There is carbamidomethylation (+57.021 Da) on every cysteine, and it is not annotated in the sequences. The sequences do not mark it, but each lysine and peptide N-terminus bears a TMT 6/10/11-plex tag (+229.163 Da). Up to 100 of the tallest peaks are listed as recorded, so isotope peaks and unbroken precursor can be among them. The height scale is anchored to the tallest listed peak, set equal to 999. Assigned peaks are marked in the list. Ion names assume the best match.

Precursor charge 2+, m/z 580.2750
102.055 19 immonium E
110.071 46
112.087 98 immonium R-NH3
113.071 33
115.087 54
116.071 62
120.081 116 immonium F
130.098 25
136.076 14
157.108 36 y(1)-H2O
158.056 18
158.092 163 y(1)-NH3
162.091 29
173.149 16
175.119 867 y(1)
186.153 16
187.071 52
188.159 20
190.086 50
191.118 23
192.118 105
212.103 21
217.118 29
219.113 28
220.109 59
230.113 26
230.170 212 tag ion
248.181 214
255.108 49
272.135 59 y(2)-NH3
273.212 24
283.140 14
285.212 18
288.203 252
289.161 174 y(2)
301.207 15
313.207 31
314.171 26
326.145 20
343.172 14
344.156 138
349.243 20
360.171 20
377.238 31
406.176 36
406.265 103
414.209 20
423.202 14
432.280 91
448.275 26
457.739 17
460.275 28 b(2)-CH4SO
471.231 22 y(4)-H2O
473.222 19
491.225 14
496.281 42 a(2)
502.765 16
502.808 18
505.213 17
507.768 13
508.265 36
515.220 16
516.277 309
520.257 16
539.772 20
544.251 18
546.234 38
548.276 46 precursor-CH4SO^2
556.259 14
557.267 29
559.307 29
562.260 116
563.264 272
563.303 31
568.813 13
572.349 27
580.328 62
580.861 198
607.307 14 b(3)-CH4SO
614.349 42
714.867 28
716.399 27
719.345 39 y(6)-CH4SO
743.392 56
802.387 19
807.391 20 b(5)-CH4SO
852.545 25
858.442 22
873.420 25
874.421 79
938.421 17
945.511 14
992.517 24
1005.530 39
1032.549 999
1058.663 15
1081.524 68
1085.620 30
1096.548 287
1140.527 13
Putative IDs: {"M(ox)FM(ox)AENR": "90%"}
Precursor mass error: -0.9 ppm
Explained intensity: 28%
Backbone bonds with an ion: 2 of 6
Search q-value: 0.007
Source protein: Heme oxygenase (staphylobilin-producing) 2 (isdI, Q99X56)
Position in protein: 1-7
Residues the ladder does not order: M1-E5

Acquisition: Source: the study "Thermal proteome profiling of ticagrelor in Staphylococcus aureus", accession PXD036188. The biological source of the sample is Staphylococcus aureus. Two-dimensional thermal proteome profiling (temperature and ticagrelor concentration) was used to find proteins whose stability or abundance changes when Staphylococcus aureus lysate or live cells are exposed to the antiplatelet drug ticagrelor. This was part of a study of drug combinations in Gram-positive bacteria, where ticagrelor synergised with cationic antibiotics. Digestion: trypsin. The instrument used was Q Exactive.